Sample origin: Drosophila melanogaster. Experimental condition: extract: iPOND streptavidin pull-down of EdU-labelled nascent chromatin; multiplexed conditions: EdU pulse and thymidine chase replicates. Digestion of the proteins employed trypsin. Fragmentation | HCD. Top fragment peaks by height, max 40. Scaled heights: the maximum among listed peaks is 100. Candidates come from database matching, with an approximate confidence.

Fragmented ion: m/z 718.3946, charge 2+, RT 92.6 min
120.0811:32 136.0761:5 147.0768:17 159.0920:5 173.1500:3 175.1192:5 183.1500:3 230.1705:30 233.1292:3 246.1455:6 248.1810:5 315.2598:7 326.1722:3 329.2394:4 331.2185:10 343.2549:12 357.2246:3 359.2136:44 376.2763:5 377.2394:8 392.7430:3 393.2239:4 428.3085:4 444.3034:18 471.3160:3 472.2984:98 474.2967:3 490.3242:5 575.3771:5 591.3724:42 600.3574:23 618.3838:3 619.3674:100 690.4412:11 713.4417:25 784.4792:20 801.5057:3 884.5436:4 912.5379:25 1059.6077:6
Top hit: [+229.1629]-VVGDLAQFMVQ 99%
Mods: a TMT 6/10/11-plex tag on the N-terminus
Cleavages seen: 9 of 10
Peptide ends: one end was not made by the enzyme
Order not fixed by the main ion series: G3-D4
Fragment annotation: 147.0768 y_1, 246.1455 y_2, 329.2394 b_1, 428.3085 b_2, 600.3574 b_4, 713.4417 b_5, 784.4792 b_6, 912.5379 b_7, 1059.6077 b_8, 884.5436 a_7, 120.0811 immonium F, 230.1705 intact tag